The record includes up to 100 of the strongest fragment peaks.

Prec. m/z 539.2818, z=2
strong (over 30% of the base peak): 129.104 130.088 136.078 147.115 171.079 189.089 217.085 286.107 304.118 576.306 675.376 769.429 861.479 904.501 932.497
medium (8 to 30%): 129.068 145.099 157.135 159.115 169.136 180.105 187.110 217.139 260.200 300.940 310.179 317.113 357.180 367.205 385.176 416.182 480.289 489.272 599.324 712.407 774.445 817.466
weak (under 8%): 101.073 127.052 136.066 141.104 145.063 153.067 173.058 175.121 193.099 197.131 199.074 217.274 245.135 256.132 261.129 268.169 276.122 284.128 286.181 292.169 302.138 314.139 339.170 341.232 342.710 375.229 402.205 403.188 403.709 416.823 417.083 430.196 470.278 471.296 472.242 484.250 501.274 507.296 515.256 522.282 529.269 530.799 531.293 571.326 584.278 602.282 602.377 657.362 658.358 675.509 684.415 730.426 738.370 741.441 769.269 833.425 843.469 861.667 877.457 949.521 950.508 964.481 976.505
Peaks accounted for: {"y(1)-H2O": 129.104, "y(1)-NH3": 130.088, "y(1)": 147.115, "int SV-CO": 159.115, "int SV": 187.110, "a(2)": 189.089, "b(2)-H2O": 199.074, "b(2)": 217.085, "y(2)": 260.200, "int SVV-H2O": 268.169, "a(3)": 276.122, "int DSV-H2O": 284.128, "b(3)-H2O": 286.107, "int SVV": 286.181, "int DSV": 302.138, "b(3)": 304.118, "int SND": 317.113, "y(3)": 375.229, "b(4)-H2O": 385.176, "b(4)": 403.188, "int VSND": 416.182, "int SNDI": 430.196, "y(4)-NH3": 472.242, "b(5)-H2O": 484.250, "y(4)": 489.272, "y(5)": 576.306, "y(6)-H2O": 657.362, "y(6)": 675.376, "y(7)": 774.445, "y(8)-H2O": 843.469, "y(8)": 861.479, "y(9)": 976.505}
Rank 1: TDSVVSNDIK [0.99]
Modified residues: none
Chemical formula: C44H76N12O19
Explained intensity: 56%
Cleavages seen: 9 of 9
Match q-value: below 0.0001
Taxon: Leuconostoc gasicomitatum
Measured neutral mass: 1076.549 Da
Likely co-fragmented peptide: AIREELGYK/2 at m/z 539.81, with y(2) 310.179, b(3) 341.232, y(3) 367.205, b(4) 470.278, y(4) 480.289, b(5) 599.324, b(6) 712.407, b(7) 769.429, b(8) 932.497

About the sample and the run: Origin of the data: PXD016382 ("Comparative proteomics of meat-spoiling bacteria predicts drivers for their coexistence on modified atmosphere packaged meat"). Conditions of this sample: material: bacterial cells; medium: meat simulation medium; time: exponential growth phase. enzyme=trypsin. Note that the data were acquired on Q Exactive HF-X with HCD fragmentation.